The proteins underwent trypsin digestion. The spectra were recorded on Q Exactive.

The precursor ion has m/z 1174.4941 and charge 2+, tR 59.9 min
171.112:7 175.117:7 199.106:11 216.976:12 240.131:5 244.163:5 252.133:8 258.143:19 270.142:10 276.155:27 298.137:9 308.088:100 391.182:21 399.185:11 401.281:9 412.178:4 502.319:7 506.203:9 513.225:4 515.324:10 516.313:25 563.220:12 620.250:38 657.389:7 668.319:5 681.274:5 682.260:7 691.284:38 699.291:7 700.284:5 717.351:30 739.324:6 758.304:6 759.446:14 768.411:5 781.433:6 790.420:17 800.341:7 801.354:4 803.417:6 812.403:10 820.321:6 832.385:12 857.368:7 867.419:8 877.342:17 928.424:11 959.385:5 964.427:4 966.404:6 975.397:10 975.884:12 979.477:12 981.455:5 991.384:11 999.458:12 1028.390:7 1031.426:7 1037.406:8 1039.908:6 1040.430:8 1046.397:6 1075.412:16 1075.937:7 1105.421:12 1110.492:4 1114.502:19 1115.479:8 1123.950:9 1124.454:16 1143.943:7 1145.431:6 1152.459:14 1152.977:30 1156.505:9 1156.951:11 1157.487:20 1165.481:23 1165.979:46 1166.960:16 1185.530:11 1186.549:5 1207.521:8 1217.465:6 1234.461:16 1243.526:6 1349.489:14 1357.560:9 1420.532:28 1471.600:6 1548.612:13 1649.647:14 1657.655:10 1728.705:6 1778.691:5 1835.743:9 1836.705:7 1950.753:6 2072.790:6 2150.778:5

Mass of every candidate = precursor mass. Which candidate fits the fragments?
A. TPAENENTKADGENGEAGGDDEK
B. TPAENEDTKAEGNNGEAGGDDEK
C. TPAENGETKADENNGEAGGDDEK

C, sequence TPAENGETKADENNGEAGGDDEK.

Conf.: 99%
Fragment assignments: {"1165.979": "precursor-NH3^2", "691.284": "y7", "620.250": "y6", "1420.532": "y14", "276.155": "y2", "1165.481": "precursor-H2O^2", "391.182": "y3", "1114.502": "b11", "258.143": "y2-H2O", "877.342": "y9", "1124.454": "y22^2 iso1", "1234.461": "y12", "1075.412": "y21^2", "1649.647": "y16", "1349.489": "y13", "1548.612": "y15", "563.220": "y5", "1105.421": "y11", "999.458": "b10", "991.384": "y10", "399.185": "b4", "199.106": "b2", "928.424": "b9", "1657.655": "b16", "270.142": "b3", "975.397": "y19^2", "506.203": "y4", "1835.743": "y18", "298.137": "int PAE", "1357.560": "b13", "1123.950": "y22^2", "252.133": "b3-H2O", "1028.390": "b21-NH3^2", "800.341": "b8", "171.112": "a2", "682.260": "b7-NH3", "699.291": "b7", "1728.705": "b17", "2072.790": "b21", "820.321": "y8", "1039.908": "y20^2", "1243.526": "b12", "1217.465": "y12-NH3", "966.404": "y19-H2O^2", "1471.600": "b14", "981.455": "b10-H2O", "1778.691": "y17", "681.274": "b7-H2O", "412.178": "int PAEN", "513.225": "b5"}